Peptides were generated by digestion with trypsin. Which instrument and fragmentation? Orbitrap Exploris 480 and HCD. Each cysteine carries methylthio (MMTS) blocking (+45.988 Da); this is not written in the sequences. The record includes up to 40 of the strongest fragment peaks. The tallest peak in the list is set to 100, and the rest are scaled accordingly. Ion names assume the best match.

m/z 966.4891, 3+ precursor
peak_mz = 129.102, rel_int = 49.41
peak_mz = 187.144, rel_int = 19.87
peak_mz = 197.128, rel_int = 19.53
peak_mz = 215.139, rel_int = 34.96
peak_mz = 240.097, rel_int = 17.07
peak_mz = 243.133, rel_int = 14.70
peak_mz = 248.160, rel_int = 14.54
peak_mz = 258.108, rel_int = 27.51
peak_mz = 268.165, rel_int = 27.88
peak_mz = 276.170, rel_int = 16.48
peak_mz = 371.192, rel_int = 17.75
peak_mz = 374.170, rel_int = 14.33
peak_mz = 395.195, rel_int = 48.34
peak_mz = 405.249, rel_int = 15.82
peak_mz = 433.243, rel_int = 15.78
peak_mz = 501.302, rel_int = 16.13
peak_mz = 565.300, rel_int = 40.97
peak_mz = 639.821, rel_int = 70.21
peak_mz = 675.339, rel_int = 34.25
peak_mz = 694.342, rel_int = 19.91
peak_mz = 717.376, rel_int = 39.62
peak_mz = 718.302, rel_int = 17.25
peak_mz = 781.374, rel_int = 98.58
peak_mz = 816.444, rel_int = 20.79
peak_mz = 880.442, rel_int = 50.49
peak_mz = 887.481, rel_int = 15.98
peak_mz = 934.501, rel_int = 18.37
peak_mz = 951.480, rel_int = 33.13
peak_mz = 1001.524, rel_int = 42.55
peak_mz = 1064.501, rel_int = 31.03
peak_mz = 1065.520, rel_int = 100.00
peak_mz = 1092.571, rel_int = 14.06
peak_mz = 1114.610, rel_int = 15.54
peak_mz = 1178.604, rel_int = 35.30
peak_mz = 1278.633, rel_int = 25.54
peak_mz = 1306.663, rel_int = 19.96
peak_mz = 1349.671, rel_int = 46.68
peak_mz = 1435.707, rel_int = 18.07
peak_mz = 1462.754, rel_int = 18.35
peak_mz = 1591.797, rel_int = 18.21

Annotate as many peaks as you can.
248.160 is y2 +TK, 395.195 is y3 +M[+15.9949], 565.300 is y5 +GI, 694.342 is y6 +E, 781.374 is y7 +S, 880.442 is y8 +V, 951.480 is y9 +A, 1065.520 is y10 +N, 1178.604 is y11 +I, 1306.663 is y12 +Q, 1435.707 is y13 +E, 215.139 is b2 +LT, 433.243 is b4 +AF, 934.501 is b8, 1092.571 is b10 +SA, 1278.633 is b12 +AD, 639.821 is b12^2, 1349.671 is b13 +A, 675.339 is b13^2, 1462.754 is b14 +L, 1591.797 is b15 +E, 129.102 is y1-18, 501.302 is y5-64, 717.376 is y7-64, 816.444 is y8-64, 887.481 is y9-64, 1001.524 is y10-64, 1114.610 is y11-64, 197.128 is b2-18, 268.165 is b3-18, 187.144 is a2, 405.249 is a4, 240.097 is internal EQ-18, 243.133 is internal LE, 258.108 is internal EQ, 276.170 is internal FK, 371.192 is internal LEQ, 374.170 is internal PFE

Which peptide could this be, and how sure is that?
* LTAFKPFESAADALEQINAVSEGIM[+15.9949]TK: 99%